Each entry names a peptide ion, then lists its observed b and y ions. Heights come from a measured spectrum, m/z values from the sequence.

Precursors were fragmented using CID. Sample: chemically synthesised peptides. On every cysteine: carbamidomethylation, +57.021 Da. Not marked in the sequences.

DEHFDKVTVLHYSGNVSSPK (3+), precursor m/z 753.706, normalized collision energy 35
244.17(67) "y2"
245.08(22) "b2"
331.20(44) "y3"
382.14(178) "b3"
386.67(22) "b6²⁺"
388.20(22) "y8²⁺"
418.23(33) "y4"
436.20(11) "b7²⁺"
469.73(11) "y9²⁺"
486.72(33) "b8²⁺"
517.30(22) "y5"
529.20(167) "b4"
536.26(67) "b9²⁺"
538.26(411) "y10²⁺"
592.80(67) "b10²⁺"
594.80(122) "y11²⁺"
631.34(67) "y6"
644.23(266) "b5"
661.33(577) "b11²⁺"
688.36(155) "y7"
694.86(111) "y13²⁺"
742.86(389) "b12²⁺"
744.40(133) "y14²⁺"
772.33(44) "b6"
775.39(555) "y8"
786.38(155) "b13²⁺"
808.44(255) "y15²⁺"
814.89(22) "b14²⁺"
865.96(266) "y16²⁺"
871.39(89) "b7"
921.44(178) "b16²⁺"
938.46(766) "y9"
939.49(999) "y17²⁺"
964.96(44) "b17²⁺"
972.44(33) "b8"
1008.48(244) "b18²⁺"
1071.51(78) "b9"
1072.54(44) "y19²⁺"
1075.52(300) "y10"
1184.59(155) "b10"
1188.60(55) "y11"

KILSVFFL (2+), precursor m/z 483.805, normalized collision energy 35
242.19(40) "b2"
279.17(529) "y2"
344.72(20) "b6²⁺"
355.27(390) "b3"
418.26(470) "b7²⁺"
426.24(699) "y3"
442.30(140) "b4"
525.31(90) "y4"
541.37(819) "b5"
612.34(340) "y5"
688.44(729) "b6"
725.42(90) "y6"
835.51(999) "b7"

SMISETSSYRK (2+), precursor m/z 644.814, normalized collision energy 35
219.08(166) "b2"
303.21(111) "y2"
332.16(83) "b3"
371.20(83) "y6²⁺"
419.20(55) "b4"
435.72(83) "y7²⁺"
466.28(83) "y3"
479.24(333) "y8²⁺"
535.78(999) "y9²⁺"
548.24(55) "b5"
553.31(250) "y4"
571.76(250) "b10²⁺"
601.30(444) "y10²⁺"
640.34(83) "y5"
736.32(28) "b7"
741.39(555) "y6"
823.35(55) "b8"
870.43(278) "y7"
957.46(805) "y8"
986.41(28) "b9"
1070.55(250) "y9"
1142.51(166) "b10"

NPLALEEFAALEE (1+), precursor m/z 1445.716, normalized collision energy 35
638.35(20) "b6"
767.39(60) "b7"
914.46(100) "b8"
985.50(260) "b9"
1056.54(729) "b10"
1169.62(999) "b11"
1298.66(699) "b12"
1331.67(10) "y12"

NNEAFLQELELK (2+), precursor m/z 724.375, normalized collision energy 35
229.09(100) "b2"
260.20(100) "y2"
358.14(200) "b3"
389.24(270) "y3"
429.17(200) "b4"
502.32(180) "y4"
576.24(180) "b5"
610.33(30) "y10²⁺"
631.37(340) "y5"
667.35(80) "y11²⁺"
689.33(170) "b6"
759.42(589) "y6"
817.38(100) "b7"
872.51(829) "y7"
946.43(90) "b8"
1019.58(999) "y8"
1059.51(240) "b9"
1090.61(839) "y9"
1188.55(170) "b10"
1219.66(310) "y10"
1301.64(150) "b11"

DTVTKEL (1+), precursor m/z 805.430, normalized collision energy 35
316.15(70) "b3"
389.24(160) "y3"
417.20(420) "b4"
490.29(200) "y4"
545.29(250) "b5"
589.36(40) "y5"
674.34(999) "b6"
690.40(210) "y6"